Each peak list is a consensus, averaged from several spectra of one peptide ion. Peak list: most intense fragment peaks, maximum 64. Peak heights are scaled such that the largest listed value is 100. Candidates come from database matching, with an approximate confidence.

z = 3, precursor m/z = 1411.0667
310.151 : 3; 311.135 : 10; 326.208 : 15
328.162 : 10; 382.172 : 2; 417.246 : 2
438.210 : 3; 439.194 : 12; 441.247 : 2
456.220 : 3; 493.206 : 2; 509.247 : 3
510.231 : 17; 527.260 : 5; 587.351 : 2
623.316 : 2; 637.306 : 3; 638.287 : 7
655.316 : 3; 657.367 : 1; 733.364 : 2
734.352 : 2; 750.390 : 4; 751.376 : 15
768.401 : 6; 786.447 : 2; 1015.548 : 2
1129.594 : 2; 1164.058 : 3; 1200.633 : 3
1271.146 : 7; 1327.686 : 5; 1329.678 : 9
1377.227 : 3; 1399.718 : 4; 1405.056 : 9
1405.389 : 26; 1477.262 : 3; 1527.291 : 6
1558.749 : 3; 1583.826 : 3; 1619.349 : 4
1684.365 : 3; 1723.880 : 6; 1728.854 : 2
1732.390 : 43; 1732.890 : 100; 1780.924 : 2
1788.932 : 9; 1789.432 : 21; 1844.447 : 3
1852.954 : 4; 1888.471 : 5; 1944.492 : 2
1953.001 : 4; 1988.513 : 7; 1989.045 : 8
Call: QQAQAQLPEAITQAVIGRPINFQGLGGDEANTQAQGILER, 0.99
PTMs: none; Molecular formula: C181H296N56O61; Taxon: Escherichia coli; Residues whose order the peaks leave open: Q1-A3, P8-E9, T12-A14, G17-Q23, G24-L25, G26-D28, T32-Q33, A34-Q35, G36-I37, L38-R40
Identified fragments: 417.246 is y3, 587.351 is y5, 786.447 is y7, 1015.548 is y9, 1129.594 is y10, 1200.633 is y11, 1329.678 is y12, 1558.749 is y15, 1728.854 is y17, 1271.146 is y24(2+), 1327.686 is y25(2+), 1377.227 is y26(2+), 1527.291 is y29(2+), 1583.826 is y30(2+), 1619.349 is y31(2+), 1732.390 is y33(2+), 1788.932 is y34(2+), 1852.954 is y35(2+), 1888.471 is y36(2+), 328.162 is b3, 456.220 is b4, 527.260 is b5, 655.316 is b6, 768.401 is b7, 1723.880 is y33-NH3(2+), 1844.447 is y35-NH3(2+), 310.151 is b3-H2O, 311.135 is b3-NH3, 438.210 is b4-H2O, 439.194 is b4-NH3, 509.247 is b5-H2O, 510.231 is b5-NH3, 637.306 is b6-H2O, 638.287 is b6-NH3, 750.390 is b7-H2O, 1405.056 is parent-H2O(3+), 1405.389 is parent-NH3(3+), 441.247 is QAQL internal, 1732.890 is y33(2+) 13C, 1789.432 is y34(2+) 13C

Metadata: This one is from Escherichia coli. Peptide fragmentation: HCD.